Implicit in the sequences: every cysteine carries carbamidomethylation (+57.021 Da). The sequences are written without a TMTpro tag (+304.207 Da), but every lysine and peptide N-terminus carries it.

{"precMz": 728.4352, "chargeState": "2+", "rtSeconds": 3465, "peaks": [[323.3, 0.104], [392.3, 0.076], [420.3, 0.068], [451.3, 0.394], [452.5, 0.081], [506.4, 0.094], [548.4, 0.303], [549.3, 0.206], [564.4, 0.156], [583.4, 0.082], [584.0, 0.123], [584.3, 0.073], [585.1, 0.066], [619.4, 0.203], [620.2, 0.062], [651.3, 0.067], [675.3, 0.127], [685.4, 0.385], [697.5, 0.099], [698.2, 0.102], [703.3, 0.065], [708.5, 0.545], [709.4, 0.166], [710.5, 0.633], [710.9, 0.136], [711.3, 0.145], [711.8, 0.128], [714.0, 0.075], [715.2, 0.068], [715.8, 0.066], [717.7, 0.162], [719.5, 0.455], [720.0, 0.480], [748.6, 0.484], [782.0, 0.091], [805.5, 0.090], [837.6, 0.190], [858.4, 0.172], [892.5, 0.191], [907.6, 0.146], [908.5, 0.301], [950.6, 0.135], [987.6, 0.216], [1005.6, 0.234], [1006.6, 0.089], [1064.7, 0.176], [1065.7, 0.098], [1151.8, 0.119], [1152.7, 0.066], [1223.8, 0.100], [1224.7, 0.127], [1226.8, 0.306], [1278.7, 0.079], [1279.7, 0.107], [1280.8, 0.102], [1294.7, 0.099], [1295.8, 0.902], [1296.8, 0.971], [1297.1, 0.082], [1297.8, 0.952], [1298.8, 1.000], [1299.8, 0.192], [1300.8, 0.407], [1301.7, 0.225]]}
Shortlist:
1. SNLEGSLK: 0.99
Molecular formula: C51[13C]14H112N12[15N]4O20
Monoisotopic mass: 1454.8590 Da
Precursor error: -2.2 ppm
Matched intensity: 28%
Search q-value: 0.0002
Order not shown by the fragments: none
Annotated peaks: 392.3 b(1), 451.3 y(1), 452.5 y(1) isotope, 506.4 b(2), 564.4 y(2), 619.4 b(3), 708.5 y(4), 709.4 y(4) isotope, 719.5 precursor-H2O++, 748.6 b(4), 805.5 b(5), 837.6 y(5), 892.5 b(6), 950.6 y(6), 987.6 b(7)-H2O, 1005.6 b(7), 1006.6 b(7) isotope, 1064.7 y(7), 1065.7 y(7) isotope

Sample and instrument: Material from Homo sapiens was analysed. Experimental condition: material: cultured cells; extract: OOPS interface (RNA-bound proteins); mixed conditions: mesothelioma patient-derived cell lines 7T, 8T, 13T and healthy primary control cells. The digesting enzyme was trypsin. Instrument = Orbitrap Fusion Lumos; fragmentation = CID. Fragment masses are of low resolution, good to about 0.5 m/z.